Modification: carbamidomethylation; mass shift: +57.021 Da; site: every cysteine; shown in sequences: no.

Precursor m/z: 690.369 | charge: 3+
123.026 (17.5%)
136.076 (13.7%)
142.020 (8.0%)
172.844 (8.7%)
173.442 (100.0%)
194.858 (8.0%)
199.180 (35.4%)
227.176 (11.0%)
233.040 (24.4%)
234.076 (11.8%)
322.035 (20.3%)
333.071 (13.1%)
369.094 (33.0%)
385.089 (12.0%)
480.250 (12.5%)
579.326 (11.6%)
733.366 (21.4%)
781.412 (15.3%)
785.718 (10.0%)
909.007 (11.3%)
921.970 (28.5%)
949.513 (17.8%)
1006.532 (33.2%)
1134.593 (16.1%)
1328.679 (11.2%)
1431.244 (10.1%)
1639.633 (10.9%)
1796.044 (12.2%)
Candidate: LLYTLHGHQGPATTVAFSR
Posterior probability: 99%
Other contenders: n/a
Formula: C94H145N27O26; Theoretical neutral mass: 2068.0854 Da; Intensity explained: 42%; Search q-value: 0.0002; Residues the ladder does not order: Y3-L5, G7-H8, P11-A12, A16-R19
Assigned peaks:
136.08,imm(Y)
199.18,a2
227.18,b2
480.25,y4
579.33,y5
733.37,y14 2+
781.41,y7
921.97,y17 2+
949.51,y9
1006.53,y10
1134.59,y11
1328.68,y13

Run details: Sample source (organism): Mus musculus. Experimental condition: material: testis lysate; treatment: SLX/SLXL1 antibody immunoprecipitation. Digestion enzyme: trypsin. How were the ions fragmented? By HCD.